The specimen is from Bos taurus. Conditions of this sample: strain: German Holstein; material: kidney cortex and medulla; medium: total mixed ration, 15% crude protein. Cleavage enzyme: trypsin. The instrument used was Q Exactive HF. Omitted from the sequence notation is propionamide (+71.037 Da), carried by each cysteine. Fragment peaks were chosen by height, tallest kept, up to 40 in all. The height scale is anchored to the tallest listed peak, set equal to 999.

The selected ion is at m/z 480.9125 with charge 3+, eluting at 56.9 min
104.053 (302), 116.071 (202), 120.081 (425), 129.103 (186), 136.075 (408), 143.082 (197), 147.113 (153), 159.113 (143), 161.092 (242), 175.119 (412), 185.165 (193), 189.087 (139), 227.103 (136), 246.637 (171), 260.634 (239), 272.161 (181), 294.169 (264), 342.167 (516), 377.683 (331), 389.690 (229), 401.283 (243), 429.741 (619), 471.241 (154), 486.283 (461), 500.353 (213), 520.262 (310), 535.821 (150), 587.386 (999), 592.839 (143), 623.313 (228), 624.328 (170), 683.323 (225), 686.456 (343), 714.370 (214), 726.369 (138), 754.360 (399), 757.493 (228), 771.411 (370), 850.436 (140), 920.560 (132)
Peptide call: TGIIFMPGTTQM[Oxidation]K, 85%
Modified residues: oxidation on M12
Monoisotopic mass: 1439.7153 Da
Precursor error: +0.3 ppm
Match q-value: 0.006
Protein: Acyl-coenzyme A synthetase ACSM1, mitochondrial (ACSM1, Q9BEA2)
Taxon: Bos taurus
Annotated peaks:
104.053 302 imm M
116.071 202 ?
120.081 425 imm F
129.103 186 y1-H2O
136.075 408 ?
143.082 197 ?
147.113 153 y1
159.113 143 ?
161.092 242 ?
175.119 412 ?
185.165 193 ?
189.087 139 ?
227.103 136 ?
246.637 171 ?
260.634 239 ?
272.161 181 b3
294.169 264 ?
342.167 516 ?
377.683 331 ?
389.690 229 y7++
401.283 243 ?
429.741 619 ?
471.241 154 ?
486.283 461 ?
500.353 213 ?
520.262 310 ?
535.821 150 ?
587.386 999 ?
592.839 143 ?
623.313 228 ?
624.328 170 ?
683.323 225 ?
686.456 343 ?
714.370 214 ?
726.369 138 ?
754.360 399 ?
757.493 228 ?
771.411 370 ?
850.436 140 ?
920.560 132 ?
Probable second peptide in the scan: RHPEYAVSVLLR [z=3] - 175.119 (y1), 294.169 (b2), 500.353 (y4), 520.262 (b4), 587.386 (y5), 683.323 (b5), 686.456 (y6), 754.360 (b6), 757.493 (y7), 920.560 (y8)